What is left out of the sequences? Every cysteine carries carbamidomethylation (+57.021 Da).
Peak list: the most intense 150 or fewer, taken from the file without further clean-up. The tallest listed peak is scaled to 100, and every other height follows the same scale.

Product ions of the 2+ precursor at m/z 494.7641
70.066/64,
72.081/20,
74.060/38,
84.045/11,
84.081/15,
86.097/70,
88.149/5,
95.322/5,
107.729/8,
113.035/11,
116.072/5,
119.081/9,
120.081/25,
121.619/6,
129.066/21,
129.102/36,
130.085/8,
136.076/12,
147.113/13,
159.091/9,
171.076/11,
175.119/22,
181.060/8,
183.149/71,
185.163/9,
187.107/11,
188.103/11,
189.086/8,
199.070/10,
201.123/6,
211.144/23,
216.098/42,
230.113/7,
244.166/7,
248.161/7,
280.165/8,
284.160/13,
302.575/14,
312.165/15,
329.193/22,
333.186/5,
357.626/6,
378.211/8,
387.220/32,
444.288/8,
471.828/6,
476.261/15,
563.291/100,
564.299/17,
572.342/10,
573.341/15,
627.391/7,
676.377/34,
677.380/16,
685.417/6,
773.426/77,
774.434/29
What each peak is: 175.119 (y1+); 329.193 (y3+); 476.261 (y4+); 563.291 (y5+); 676.377 (y6+); 773.426 (y7+); 387.220 (y7++); 216.098 (b2+); 312.165 (y3-NH3+); 378.211 (y7-H2O++); 199.070 (b2-NH3+); 74.060 (a1+); 188.103 (a2+); 183.149 (PL-CO internal); 201.123 (LS internal); 211.144 (PL internal); 70.066 (P immonium); 86.097 (L/I immonium); 120.081 (F immonium); 564.299 (y5+ iso1); 677.380 (y6+ iso1); 774.434 (y7+ iso1)
Proposed peptides:
* TNPLSFPGR 0.99
Modifications: none
Elemental formula: C44H69N13O13
Precursor mass error: -0.1 ppm
Cleavages seen: 6 of 8
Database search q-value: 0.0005
Taxon: Aspergillus brasiliensis
Measured neutral mass: 987.514 Da

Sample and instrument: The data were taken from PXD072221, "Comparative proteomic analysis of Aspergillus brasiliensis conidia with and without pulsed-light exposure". Derived from Aspergillus brasiliensis CBS 101740. The protease used was trypsin. Mass spectrometer: Q Exactive HF.